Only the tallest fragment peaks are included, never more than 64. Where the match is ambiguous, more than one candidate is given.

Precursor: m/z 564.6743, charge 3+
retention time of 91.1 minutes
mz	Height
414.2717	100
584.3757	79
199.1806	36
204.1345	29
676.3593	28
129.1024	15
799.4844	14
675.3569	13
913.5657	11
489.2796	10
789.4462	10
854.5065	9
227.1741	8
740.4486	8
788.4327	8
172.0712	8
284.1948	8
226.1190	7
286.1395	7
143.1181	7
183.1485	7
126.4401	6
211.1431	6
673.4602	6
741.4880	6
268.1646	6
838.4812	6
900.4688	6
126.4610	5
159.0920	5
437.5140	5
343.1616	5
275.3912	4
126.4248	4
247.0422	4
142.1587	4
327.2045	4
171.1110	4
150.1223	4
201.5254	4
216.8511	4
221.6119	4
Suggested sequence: ILGLGDLGVNGVGIPIGK - fairly confident
Modifications: none | Theoretical neutral mass: 1690.9982 Da | Precursor mass error: +1.7 ppm | Backbone bonds with an ion: 6 of 17 | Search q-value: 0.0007 | Organism: Sordaria macrospora | Observed mass: 1691.001 Da | Residues the ladder does not order: L4-V9, N10-V12, G13-I14, P15-I16, G17-K18
Fragment ions: 204.1345 -> y2, 414.2717 -> y4, 584.3757 -> y6, 854.5065 -> y9, 489.2796 -> y16^3, 227.1741 -> b2, 284.1948 -> b3, 129.1024 -> y1-18, 199.1806 -> a2, 143.1181 -> internal LG-28, 171.1110 -> internal LG, 172.0712 -> internal NG, 183.1485 -> internal IP-28, 211.1431 -> internal IP, 268.1646 -> internal GIP, 286.1395 -> internal LGD, 327.2045 -> internal GVGI, 343.1616 -> internal GLGD

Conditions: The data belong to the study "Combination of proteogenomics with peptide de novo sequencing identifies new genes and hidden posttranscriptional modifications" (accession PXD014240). The sample was taken from Sordaria macrospora. Conditions of this sample: strain: R19027 (wild type); genotype: wild type; genome: PRJNA391581; material: mycelium; time: 7 days; medium: BMM liquid medium; method: trypsin digestion, pH 8. Protein cleavage by trypsin.